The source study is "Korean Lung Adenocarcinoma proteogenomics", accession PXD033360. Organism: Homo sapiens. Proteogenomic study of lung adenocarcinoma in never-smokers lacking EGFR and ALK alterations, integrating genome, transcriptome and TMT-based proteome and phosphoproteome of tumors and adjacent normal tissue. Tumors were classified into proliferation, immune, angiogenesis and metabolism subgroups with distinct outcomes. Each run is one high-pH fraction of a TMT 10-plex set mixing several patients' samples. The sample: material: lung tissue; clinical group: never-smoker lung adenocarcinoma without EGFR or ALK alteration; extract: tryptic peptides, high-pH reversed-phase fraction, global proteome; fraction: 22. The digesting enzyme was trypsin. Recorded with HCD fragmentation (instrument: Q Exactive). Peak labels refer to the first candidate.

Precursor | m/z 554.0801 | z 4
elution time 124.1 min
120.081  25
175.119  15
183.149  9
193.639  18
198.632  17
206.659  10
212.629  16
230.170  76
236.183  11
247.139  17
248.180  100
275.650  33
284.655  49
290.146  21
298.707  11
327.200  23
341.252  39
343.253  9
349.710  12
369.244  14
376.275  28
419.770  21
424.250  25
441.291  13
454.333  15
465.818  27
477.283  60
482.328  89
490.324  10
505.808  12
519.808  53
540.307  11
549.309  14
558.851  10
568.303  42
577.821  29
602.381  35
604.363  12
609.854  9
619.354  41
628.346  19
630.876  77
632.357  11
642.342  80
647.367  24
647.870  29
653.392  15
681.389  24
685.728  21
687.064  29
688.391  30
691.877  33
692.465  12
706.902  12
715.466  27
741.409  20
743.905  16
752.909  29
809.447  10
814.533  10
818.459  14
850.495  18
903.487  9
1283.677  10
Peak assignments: b1^2 193.639; tag ion 230.170; b3^2 298.707; y1 376.275; b5^2 419.770; y6^2 465.818; b6^2 477.283; b2-NH3 482.328; b8-H2O^2 540.307; b8^2 549.309; y8^2 558.851; b9^2 577.821; y3-NH3 602.381; y10^2 630.876; b10^2 642.342; y11^2 688.391; b11^2 691.877; b4-NH3 692.465; y4-NH3 715.466; b12^2 741.409; y12-H2O^2 743.905; y12^2 752.909; y13^2 809.447; y5-NH3 814.533; b10 1283.677
Best match: [+229.1629]-RIPIEDGSGEVVLSRK[+229.1629]
Est. probability: 0.99
Alternative assignments: none
Modifications: a TMT 6/10/11-plex tag on the N-terminus and a TMT 6/10/11-plex tag on K16; Theoretical neutral mass: 2212.2945 Da; Precursor error: -1.5 ppm; Matched intensity: 47%; Bond coverage: 11 of 15; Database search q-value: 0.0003; Protein: Complement C3 (C3, P01024); Protein positions: 290-305; Neutral mass: 2212.291 Da; Order not shown by the fragments: I2-P3, G7-S8, L13-R15